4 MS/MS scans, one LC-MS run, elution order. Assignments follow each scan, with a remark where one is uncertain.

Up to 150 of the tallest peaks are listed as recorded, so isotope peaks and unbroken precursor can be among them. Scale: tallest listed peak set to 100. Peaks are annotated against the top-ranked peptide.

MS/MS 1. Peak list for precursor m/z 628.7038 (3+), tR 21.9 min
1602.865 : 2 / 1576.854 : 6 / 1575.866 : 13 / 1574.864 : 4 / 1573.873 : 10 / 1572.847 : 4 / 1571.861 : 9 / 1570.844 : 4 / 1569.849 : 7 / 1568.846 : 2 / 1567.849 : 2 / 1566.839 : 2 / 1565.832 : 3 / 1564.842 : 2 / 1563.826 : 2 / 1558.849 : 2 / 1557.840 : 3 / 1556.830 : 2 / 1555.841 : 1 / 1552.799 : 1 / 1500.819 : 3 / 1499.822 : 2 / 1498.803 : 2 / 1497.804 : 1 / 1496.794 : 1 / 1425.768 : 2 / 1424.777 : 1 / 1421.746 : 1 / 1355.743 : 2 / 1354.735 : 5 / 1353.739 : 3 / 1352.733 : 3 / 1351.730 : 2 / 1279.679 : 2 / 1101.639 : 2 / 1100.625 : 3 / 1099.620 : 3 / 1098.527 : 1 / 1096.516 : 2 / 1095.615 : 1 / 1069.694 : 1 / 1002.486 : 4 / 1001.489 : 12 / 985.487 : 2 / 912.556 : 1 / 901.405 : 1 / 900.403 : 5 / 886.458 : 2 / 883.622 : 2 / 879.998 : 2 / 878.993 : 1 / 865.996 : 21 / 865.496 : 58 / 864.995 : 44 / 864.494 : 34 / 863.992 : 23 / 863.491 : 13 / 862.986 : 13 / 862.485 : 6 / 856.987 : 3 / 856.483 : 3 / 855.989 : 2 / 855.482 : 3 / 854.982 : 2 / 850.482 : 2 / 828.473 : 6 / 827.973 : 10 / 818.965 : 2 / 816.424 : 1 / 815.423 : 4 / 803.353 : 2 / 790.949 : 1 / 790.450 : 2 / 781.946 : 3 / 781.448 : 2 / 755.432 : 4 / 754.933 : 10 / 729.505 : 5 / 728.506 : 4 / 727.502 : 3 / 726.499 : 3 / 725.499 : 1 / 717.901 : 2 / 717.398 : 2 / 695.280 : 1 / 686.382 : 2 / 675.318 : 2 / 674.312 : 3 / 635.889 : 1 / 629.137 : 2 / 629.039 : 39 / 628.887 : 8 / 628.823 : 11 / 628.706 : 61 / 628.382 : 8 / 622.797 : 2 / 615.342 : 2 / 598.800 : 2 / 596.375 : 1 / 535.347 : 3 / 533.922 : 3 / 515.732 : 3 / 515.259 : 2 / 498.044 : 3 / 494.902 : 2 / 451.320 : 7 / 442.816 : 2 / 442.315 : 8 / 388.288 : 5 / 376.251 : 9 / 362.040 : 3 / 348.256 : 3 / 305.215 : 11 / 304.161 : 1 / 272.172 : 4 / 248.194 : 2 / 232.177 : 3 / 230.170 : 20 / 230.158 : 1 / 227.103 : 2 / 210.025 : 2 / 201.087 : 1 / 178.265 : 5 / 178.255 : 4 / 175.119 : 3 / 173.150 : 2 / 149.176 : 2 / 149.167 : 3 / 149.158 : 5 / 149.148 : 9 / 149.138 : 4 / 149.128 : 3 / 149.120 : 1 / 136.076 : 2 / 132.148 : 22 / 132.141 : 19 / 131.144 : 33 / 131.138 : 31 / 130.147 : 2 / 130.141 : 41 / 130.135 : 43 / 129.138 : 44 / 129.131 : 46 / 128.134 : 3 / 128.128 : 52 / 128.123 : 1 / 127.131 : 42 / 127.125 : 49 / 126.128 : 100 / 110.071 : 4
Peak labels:
tag reporter 126.128
tag reporter 127.125
tag reporter 127.131
tag reporter 128.123
tag reporter 128.128
tag reporter 128.134
tag reporter 129.131
tag reporter 129.138
tag reporter 130.135
tag reporter 130.141
tag reporter 130.147
tag reporter 131.138
tag reporter 131.144
tag reporter 132.141
tag reporter 132.148
whole tag 305.215
a(1) 348.256
b(1) 376.251
y(2)(2+) 442.315
y(2)(2+) M+1 442.816
y(1) 451.320
y(4)(2+) 535.347
b(3) 615.342
p(3+) 628.706
p(3+) M+1 629.039
b(4) 686.382
b(8)(2+) 717.398
b(8)(2+) M+1 717.901
y(8)(2+) 754.933
y(8)(2+) M+1 755.432
b(5) 815.423
b(5) M+1 816.424
y(2) 883.622
b(6) 886.458
b(7) 1001.489
b(7) M+1 1002.486
y(4) 1069.694
Possible identities:
* [TMTpro]-AE[Dehydrated]QAEADK[TMTpro]K[TMTpro] (0.40)

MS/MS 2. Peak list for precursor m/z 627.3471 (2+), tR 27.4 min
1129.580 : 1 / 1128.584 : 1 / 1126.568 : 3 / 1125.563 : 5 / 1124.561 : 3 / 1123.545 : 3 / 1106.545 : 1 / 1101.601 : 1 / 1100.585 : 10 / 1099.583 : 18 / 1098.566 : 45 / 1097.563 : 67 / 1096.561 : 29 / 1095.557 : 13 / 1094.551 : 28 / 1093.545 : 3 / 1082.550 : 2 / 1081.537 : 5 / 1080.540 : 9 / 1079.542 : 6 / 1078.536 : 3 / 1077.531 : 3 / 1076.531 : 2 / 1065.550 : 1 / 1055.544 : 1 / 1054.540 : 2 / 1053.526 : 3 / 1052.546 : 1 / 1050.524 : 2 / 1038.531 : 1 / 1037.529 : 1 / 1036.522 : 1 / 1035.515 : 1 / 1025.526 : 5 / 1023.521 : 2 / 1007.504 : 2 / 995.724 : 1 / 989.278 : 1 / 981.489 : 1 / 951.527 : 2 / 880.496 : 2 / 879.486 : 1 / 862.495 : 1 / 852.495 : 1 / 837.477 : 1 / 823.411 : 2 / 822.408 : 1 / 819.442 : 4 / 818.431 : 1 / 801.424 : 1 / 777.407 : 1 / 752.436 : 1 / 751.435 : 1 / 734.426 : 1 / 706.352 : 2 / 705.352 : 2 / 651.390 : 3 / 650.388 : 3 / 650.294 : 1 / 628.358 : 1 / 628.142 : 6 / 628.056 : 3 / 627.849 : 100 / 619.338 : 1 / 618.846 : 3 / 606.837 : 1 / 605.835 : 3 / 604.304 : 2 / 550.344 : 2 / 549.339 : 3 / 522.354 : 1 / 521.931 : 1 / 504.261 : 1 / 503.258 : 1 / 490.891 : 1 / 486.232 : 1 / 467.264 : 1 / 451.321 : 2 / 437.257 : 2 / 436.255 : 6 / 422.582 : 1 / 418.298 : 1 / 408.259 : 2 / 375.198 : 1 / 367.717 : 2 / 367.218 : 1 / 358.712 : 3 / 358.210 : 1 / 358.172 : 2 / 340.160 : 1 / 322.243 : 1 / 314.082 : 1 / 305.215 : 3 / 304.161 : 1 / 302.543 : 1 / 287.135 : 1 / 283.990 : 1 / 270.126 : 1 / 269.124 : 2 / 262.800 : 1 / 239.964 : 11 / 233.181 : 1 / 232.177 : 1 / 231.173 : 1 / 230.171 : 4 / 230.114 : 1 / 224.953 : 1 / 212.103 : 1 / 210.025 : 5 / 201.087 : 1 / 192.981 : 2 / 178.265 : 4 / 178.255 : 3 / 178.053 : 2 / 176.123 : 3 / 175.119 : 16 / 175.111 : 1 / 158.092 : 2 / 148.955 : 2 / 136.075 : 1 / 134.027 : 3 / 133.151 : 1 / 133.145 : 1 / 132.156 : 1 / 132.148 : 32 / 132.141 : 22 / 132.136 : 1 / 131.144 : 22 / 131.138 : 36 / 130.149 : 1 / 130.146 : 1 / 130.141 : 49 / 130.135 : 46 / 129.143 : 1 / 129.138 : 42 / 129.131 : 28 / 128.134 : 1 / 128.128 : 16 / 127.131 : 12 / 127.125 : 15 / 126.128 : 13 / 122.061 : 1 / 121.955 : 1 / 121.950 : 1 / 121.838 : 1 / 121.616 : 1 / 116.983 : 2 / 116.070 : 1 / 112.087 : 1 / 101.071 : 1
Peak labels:
Imm-Q 101.071
Imm-R-NH3 112.087
tag reporter 126.128
tag reporter 127.125
tag reporter 127.131
tag reporter 128.128
tag reporter 128.134
tag reporter 129.131
tag reporter 129.138
tag reporter 129.143
tag reporter 130.135
tag reporter 130.141
tag reporter 130.146
tag reporter 131.138
tag reporter 131.144
tag reporter 132.136
tag reporter 132.141
tag reporter 132.148
tag reporter 133.145
tag reporter 133.151
y(1)-NH3 158.092
y(1) 175.119
y(1) M+1 176.123
y(2)-NH3 287.135
y(2) 304.161
whole tag 305.215
y(3)-NH3 358.172
y(3) 375.198
a(1) 408.259
b(1) 436.255
b(1) M+1 437.257
y(4)-NH3 486.232
y(4) 503.258
y(4) M+1 504.261
b(2) 549.339
b(2) M+1 550.344
y(5) 604.304
b(3) 650.388
y(6) 705.352
b(4) 751.435
b(4) M+1 752.436
y(7) 818.431
b(5) 879.486
Possible identities:
* [TMTpro]-MLTTQAER (0.90)
Modified residues: a TMTpro tag on the N-terminus
Molecular formula: C46[13C]7H93N13[15N]2O17S
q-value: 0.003
Protein: Myosin regulatory light chain 2, ventricular/cardiac muscle isoform (Myl2, P51667)
Location: 122-129

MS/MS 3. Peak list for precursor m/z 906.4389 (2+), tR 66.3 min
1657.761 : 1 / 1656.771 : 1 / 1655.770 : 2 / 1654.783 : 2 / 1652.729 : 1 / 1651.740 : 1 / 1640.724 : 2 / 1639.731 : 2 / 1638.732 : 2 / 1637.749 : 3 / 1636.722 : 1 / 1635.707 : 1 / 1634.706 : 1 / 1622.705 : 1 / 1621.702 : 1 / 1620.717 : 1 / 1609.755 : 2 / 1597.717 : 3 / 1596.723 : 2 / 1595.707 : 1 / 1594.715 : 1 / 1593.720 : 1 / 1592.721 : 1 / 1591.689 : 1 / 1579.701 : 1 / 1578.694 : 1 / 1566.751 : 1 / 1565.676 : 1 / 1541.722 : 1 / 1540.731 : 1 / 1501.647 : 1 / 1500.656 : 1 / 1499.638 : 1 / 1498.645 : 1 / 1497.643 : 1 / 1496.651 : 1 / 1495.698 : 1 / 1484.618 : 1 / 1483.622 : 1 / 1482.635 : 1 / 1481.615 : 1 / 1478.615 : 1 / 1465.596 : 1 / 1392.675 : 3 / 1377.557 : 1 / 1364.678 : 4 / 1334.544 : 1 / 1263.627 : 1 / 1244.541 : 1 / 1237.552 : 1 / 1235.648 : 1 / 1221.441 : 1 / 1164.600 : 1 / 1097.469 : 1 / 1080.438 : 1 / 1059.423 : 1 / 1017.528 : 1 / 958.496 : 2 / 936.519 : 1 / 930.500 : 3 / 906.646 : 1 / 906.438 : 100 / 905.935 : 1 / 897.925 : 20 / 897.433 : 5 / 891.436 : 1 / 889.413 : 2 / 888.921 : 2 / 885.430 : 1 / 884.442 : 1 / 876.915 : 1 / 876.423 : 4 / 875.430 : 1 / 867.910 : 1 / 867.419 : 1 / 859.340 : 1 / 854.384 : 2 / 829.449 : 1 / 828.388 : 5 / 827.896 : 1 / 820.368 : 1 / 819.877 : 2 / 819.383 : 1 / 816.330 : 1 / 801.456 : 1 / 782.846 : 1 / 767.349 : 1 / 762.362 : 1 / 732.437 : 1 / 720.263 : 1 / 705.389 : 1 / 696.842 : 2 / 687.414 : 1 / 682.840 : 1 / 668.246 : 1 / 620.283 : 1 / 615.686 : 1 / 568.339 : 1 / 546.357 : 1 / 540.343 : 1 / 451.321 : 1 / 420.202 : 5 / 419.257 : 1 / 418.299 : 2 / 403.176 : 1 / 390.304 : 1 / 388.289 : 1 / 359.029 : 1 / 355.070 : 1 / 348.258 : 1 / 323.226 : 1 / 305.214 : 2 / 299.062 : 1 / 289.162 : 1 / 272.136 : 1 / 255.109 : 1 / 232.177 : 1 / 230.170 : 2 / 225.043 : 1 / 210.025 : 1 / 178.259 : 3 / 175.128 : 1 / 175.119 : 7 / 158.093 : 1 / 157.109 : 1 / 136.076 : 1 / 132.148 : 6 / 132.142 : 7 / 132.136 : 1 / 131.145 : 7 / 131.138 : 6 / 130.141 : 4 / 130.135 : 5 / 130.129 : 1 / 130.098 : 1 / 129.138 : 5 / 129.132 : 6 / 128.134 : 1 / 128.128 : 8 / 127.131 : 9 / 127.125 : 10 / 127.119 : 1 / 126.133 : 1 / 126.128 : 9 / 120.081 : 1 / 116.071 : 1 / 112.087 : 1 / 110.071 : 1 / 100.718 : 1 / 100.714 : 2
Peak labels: nothing assigned
Possible identities: not identified

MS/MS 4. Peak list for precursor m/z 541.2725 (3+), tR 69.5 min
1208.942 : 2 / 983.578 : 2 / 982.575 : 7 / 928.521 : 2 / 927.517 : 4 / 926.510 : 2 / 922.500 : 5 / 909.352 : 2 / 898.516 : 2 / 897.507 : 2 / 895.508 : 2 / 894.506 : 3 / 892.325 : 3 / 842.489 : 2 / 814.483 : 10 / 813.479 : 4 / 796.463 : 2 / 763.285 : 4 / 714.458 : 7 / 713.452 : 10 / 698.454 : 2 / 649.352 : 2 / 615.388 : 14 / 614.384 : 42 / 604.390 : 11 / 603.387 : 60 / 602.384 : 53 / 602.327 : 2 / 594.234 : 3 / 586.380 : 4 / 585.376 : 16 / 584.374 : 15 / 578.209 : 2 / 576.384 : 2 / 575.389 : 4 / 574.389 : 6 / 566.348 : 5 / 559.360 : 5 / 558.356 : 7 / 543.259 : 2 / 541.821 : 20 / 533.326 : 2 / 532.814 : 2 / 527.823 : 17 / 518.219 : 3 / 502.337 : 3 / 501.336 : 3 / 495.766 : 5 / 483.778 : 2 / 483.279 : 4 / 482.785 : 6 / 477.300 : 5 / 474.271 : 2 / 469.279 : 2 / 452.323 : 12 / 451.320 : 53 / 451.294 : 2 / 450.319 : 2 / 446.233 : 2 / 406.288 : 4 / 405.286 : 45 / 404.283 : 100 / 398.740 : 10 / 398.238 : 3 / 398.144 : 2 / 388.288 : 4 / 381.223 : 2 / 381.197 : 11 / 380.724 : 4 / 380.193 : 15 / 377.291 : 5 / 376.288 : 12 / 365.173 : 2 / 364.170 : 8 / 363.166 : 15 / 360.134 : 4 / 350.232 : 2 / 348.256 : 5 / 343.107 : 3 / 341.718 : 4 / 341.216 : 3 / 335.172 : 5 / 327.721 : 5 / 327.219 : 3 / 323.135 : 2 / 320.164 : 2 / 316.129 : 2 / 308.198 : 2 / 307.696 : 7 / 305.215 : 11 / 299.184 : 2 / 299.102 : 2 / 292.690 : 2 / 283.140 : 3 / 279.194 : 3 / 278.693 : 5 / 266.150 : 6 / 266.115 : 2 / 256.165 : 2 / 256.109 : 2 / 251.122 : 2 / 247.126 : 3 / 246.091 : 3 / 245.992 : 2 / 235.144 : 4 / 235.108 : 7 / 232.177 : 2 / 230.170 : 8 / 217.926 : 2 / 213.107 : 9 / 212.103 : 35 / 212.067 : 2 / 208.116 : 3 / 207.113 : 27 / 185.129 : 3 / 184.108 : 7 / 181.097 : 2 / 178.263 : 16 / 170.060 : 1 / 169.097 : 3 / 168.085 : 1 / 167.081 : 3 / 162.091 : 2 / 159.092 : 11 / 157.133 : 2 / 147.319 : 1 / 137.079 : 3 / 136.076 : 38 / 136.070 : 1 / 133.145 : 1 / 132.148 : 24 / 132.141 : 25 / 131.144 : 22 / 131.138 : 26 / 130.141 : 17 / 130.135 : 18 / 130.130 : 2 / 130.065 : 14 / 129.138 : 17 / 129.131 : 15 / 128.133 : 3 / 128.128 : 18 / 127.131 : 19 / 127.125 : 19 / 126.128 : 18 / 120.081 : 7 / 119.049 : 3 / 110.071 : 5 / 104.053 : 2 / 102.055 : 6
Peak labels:
Imm-E 102.055
Imm-M 104.053
Imm-F 120.081
tag reporter 126.128
tag reporter 127.125
tag reporter 127.131
tag reporter 128.128
tag reporter 128.133
tag reporter 129.131
tag reporter 129.138
tag reporter 130.130
tag reporter 130.135
tag reporter 130.141
tag reporter 131.138
tag reporter 131.144
tag reporter 132.141
tag reporter 132.148
tag reporter 133.145
Imm-Y 136.076
Imm-Y M+1 137.079
Imm-W 159.092
a(2) 207.113
a(2) M+1 208.116
b(2) 235.108
y(2)-NH3(2+) 299.184
whole tag 305.215
y(2)(2+) 307.696
y(2)(2+) M+1 308.198
internal-MNN 360.134
y(1) 451.320
y(1) M+1 452.323
b(5) 594.234
y(2) 614.384
y(2) M+1 615.388
y(3) 713.452
y(3) M+1 714.458
b(6)-NH3 763.285
y(4) 842.489
b(7)-NH3 892.325
b(7) 909.352
Possible identities:
* SFMNNWEVYK[TMTpro] (0.99)
Modified residues: a TMTpro tag on K10
Molecular formula: C69[13C]7H109N15[15N]2O20S
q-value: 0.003
Protein: ATP-dependent 6-phosphofructokinase, muscle type (Pfkm, P47857)
Location: 377-386

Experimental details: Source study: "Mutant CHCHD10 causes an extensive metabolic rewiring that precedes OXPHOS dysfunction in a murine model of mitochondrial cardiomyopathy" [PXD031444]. organism=Mus musculus. The sample: material: heart. The proteins were cleaved with trypsin. Instrument: Orbitrap Fusion Lumos; fragmentation: HCD.